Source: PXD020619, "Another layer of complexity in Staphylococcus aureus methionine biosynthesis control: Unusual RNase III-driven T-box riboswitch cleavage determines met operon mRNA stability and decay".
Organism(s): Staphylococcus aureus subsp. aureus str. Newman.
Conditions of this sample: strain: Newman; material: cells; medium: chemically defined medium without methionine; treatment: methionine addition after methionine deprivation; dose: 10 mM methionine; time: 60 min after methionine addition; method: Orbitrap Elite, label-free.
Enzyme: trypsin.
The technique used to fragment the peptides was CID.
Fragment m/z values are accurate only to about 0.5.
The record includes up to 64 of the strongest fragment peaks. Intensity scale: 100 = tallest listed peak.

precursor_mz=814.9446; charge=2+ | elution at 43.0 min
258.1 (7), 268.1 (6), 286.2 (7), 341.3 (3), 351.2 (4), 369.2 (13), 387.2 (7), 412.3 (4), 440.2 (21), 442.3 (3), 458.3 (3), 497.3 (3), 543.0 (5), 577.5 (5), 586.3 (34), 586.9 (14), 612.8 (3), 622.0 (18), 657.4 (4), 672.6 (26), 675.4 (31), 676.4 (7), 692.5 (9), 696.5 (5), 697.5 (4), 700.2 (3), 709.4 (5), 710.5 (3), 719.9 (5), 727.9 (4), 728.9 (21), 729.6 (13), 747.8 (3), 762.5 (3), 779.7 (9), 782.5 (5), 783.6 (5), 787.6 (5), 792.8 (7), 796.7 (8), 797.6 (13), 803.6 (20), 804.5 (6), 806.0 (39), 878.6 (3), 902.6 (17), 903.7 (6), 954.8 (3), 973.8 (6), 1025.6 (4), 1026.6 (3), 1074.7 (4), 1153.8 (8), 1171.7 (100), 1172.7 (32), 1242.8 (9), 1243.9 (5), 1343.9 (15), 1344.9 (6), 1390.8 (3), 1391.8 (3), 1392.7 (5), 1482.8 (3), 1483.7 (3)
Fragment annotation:
675.4: y7
803.6: y8
902.6: y9
973.8: y10
1074.7: y11
1171.7: y12
586.3: y12²⁺
1242.8: y13
622.0: y13²⁺
1343.9: y14
672.6: y14²⁺
728.9: y15²⁺
286.2: b2
387.2: b3
458.3: b4
1482.8: b15
657.4: y7-H2O
1153.8: y12-H2O
268.1: b2-H2O
369.2: b3-H2O
440.2: b4-H2O
709.4: b7-H2O
258.1: a2
806.0: precursor-H2O²⁺
676.4: y7 13C
710.5: b7-H2O 13C
804.5: y8 13C
903.7: y9 13C
1172.7: y12 13C
1243.9: y13 13C
1344.9: y14 13C
1483.7: b15 13C
Best hit: (cam)-DLTAPTAVKPTTSAAK
Reliability: 75%
Other contenders: D(cam)LTAPTAVKPTTSAAK 15%
These differ only in where the modification sits.
Measured neutral mass: 1627.875 Da